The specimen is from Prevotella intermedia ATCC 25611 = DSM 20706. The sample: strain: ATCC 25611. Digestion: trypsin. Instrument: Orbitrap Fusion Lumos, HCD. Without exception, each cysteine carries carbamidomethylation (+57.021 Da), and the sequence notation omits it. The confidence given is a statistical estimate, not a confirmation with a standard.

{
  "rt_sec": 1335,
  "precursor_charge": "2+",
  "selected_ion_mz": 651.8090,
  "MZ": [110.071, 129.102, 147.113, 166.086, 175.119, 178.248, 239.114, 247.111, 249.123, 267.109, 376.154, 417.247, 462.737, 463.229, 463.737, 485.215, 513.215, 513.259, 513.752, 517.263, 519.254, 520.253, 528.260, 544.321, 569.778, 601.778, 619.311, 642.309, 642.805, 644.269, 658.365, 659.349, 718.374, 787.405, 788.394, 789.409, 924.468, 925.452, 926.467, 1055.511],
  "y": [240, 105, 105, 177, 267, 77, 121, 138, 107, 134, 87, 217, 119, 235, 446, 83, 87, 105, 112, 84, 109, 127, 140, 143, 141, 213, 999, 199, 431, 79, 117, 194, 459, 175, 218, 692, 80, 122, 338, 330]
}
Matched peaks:
y1: 175.119
y5: 544.321
y6: 659.349
y7: 788.394
y8: 925.452
y8++: 463.229
y9++: 513.752
b5: 644.269
a2: 249.123
precursor-H2O++: 642.805
imm H: 110.071
Sequences that fit: {"EFTHEN(deam)AAINR": "95%"}
Modified residues: deamidation on N6; Calculated monoisotopic mass: 1301.6000 Da; Precursor error: +2.6 ppm; Intensity explained: 26%; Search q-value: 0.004; Order not shown by the fragments: E1-F2, A7-N10